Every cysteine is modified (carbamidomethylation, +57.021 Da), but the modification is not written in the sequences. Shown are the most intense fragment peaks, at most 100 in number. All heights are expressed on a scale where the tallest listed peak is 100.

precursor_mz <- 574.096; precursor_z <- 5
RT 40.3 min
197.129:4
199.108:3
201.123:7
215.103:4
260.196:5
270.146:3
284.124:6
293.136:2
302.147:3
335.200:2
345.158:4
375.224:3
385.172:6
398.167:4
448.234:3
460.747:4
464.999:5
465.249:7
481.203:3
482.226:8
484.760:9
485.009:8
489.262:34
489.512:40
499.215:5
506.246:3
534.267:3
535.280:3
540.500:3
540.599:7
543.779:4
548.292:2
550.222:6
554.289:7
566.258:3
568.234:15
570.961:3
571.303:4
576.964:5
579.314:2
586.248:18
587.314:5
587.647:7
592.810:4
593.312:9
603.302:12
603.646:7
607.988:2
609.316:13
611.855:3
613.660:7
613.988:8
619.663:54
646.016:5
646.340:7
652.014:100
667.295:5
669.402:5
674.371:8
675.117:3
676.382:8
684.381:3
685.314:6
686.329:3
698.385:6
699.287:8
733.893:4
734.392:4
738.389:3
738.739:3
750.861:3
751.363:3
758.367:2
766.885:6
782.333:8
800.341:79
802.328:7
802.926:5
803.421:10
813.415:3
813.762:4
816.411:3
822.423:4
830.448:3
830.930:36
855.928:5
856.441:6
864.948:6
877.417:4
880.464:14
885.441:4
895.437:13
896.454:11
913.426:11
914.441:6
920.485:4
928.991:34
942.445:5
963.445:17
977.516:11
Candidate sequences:
#1 TPADGGSVDLPPVGHDELSRGTRNYKK (very strong, 98%)
Elemental formula: C122H196N38O42; Calculated mass: 2865.4369 Da; Source protein: Zinc finger and BTB domain-containing protein 10 (ZBTB10, Q96DT7); Taxon: Homo sapiens; Measured neutral mass: 2865.444 Da; Residues whose order the peaks leave open: T1-P2, L18-K27
Assignments:
int. PV 197.13
b2 199.11
int. LS 201.12
int. VD 215.10
b3 270.15
int. PAD 284.12
b4 385.17
int. PADGG 398.17
b6-H2O 481.20
b6 499.22
y13+++ 535.28
y14+++ 554.29
b7-H2O 568.23
b7 586.25
y15+++ 587.31
y15+++ M+1 587.65
y10++ 611.86
y16+++ 619.66
y17+++ 652.01
y11++ 676.38
b8 685.31
y12++ 733.89
y12++ M+1 734.39
b9-H2O 782.33
b9 800.34
y14-NH3++ 822.42
y14++ 830.93
y15++ 880.46
b10 913.43
y16-NH3++ 920.49
y16++ 928.99
y17++ 977.52

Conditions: The sample is from Homo sapiens. Sample details: strain: U2OS; treatment: untreated; time: 0 h; extract: His10-SUMO-2 conjugate purification (denaturing). For digestion, trypsin was used. Fragmentation by HCD.